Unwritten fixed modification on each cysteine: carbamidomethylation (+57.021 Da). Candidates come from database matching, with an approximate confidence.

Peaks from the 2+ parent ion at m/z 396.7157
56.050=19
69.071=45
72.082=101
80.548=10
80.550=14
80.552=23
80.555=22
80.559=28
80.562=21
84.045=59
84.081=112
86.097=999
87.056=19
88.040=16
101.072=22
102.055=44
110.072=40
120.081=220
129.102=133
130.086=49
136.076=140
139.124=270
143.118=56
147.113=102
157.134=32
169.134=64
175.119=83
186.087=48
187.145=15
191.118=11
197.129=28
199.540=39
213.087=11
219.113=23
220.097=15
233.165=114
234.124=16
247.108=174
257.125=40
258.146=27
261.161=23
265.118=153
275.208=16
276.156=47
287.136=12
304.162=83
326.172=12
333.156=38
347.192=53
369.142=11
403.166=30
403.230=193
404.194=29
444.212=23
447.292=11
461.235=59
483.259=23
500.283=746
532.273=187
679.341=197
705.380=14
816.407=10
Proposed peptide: IFANAEK
Confidence in the match: 99%
Formula: C36H57N9O11; Intensity explained: 49%; Backbone bonds with an ion: 6 of 6; Protein: Chaperone protein ClpB (clpB, A0AAE6ITN5)
Ions assigned: immonium E-H2O (84.045); immonium K-NH3 (84.081); immonium L/I (86.097); immonium N (87.056); immonium E (102.055); immonium F (120.081); y1-H2O+ (129.102); y1-NH3+ (130.086); y1+ (147.113); a2+ (233.165); internal-ANA (257.125); y2-H2O+ (258.146); b2+ (261.161); y2+ (276.156); internal-FAN (333.156); y3+ (347.192); internal-FANA (404.194); y4-NH3+ (444.212); y4+ (461.235); y5+ (532.273); y6+ (679.341)

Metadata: Experimental condition: organism: Treponema phagedenis; material: cell pellet. The protease here was trypsin. Source instrument: Q Exactive.